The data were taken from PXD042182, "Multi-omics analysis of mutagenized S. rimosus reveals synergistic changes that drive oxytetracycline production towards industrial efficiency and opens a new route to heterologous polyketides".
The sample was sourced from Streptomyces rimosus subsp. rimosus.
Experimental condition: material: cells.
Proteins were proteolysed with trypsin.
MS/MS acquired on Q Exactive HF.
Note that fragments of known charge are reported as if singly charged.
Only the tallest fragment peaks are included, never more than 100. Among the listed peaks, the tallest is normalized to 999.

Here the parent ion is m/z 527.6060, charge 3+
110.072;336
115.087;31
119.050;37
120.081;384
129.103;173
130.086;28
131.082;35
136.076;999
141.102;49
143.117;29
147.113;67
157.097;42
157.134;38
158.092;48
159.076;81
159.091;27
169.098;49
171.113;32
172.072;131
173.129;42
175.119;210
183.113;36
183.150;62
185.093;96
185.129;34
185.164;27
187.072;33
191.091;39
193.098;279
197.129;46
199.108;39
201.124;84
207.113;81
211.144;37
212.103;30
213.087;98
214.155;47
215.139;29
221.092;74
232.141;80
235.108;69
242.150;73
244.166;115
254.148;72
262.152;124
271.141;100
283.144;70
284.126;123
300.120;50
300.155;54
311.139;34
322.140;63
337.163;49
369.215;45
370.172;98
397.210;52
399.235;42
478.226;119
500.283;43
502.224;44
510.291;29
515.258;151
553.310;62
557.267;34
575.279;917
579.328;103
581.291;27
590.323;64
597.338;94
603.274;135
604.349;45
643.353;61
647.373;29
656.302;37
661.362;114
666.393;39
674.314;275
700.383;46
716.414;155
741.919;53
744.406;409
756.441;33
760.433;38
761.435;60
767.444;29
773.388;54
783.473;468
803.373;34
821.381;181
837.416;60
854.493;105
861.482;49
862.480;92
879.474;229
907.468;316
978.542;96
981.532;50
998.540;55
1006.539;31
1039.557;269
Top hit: RLEPTFYVPSESR (prob. 0.99)
Modifications: none | Elemental formula: C71H109N19O22 | Theoretical neutral mass: 1579.7995 Da | Precursor error: -2.1 ppm | Intensity explained: 41% | Bond coverage: 8 of 12 | Source protein: Flavin-dependent thymidylate synthase (thyX, A0ABY3YYY9) | Residues: 132-144 | Organism: Streptomyces rimosus | Order taken from the database: R1-E3, P4-T5, S10-E11
Marked peaks: 175.119 (y1) | 262.152 (y2) | 478.226 (y4) | 575.279 (y5) | 837.416 (y7) | 399.235 (b3) | 597.338 (b5) | 744.406 (b6) | 907.468 (b7) | 1006.539 (b8) | 158.092 (y1-NH3) | 557.267 (y5-H2O) | 579.328 (b5-H2O) | 716.414 (a6) | 879.474 (a7) | 978.542 (a8) | 120.081 (imm(F)) | 136.076 (imm(Y))